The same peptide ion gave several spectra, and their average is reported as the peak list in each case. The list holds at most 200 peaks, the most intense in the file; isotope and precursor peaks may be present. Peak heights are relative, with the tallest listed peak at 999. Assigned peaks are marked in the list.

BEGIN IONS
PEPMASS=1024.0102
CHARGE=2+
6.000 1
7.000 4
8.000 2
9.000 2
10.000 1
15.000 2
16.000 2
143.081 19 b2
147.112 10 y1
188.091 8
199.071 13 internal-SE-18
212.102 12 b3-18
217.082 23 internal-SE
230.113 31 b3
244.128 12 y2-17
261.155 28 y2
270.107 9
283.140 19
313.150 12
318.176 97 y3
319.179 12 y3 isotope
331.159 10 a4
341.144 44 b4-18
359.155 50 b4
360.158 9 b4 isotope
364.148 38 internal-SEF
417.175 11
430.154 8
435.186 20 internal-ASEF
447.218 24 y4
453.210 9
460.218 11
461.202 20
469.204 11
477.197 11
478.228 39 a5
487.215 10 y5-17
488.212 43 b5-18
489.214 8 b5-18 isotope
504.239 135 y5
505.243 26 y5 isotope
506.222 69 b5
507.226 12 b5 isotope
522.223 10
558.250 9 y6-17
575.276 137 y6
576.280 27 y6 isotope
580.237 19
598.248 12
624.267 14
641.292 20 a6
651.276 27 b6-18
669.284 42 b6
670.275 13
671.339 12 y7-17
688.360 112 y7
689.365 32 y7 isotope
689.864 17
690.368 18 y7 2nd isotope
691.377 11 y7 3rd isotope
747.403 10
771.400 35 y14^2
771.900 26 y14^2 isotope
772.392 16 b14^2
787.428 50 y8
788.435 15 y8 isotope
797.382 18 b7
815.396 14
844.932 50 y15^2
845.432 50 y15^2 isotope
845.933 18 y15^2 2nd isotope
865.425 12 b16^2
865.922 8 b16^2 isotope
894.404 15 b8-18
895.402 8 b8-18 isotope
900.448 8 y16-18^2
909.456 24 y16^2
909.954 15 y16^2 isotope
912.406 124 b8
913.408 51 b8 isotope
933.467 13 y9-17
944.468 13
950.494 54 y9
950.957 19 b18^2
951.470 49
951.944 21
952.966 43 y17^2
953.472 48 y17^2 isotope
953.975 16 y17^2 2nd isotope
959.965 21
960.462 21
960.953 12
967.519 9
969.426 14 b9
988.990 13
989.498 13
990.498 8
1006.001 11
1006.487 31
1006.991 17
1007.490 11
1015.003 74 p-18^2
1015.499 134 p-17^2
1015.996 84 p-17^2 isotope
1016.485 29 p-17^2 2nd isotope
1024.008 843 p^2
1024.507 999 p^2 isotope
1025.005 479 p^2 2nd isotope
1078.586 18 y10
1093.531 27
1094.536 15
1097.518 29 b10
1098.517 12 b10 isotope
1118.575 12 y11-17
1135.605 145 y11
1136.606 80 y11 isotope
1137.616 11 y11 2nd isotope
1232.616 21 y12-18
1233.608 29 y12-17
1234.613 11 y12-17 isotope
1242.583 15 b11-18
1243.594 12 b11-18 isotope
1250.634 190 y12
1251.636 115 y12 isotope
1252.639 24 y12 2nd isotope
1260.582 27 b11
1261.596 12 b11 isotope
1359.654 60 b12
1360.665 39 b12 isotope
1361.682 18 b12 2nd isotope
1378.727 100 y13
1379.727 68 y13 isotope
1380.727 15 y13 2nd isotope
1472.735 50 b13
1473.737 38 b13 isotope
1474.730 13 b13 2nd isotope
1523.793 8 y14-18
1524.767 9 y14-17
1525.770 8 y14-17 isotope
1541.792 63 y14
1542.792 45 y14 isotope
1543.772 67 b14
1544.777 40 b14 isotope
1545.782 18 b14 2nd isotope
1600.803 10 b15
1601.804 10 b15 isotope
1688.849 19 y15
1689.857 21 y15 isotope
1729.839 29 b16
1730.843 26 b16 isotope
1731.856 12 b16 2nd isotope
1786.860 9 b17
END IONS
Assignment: AASEFYKDGKYVLAGEGNK (very high, 99%)
Modifications: none | Chemical formula: C92H139N23O30 | Share of listed intensity explained: 92% | Source protein: Enolase (eno, P0A6P9) | Location: 248-266 | Taxon: Escherichia coli | Order not fixed by the main ion series: none

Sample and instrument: Material from Escherichia coli was analysed. MS2 fragmentation method: HCD.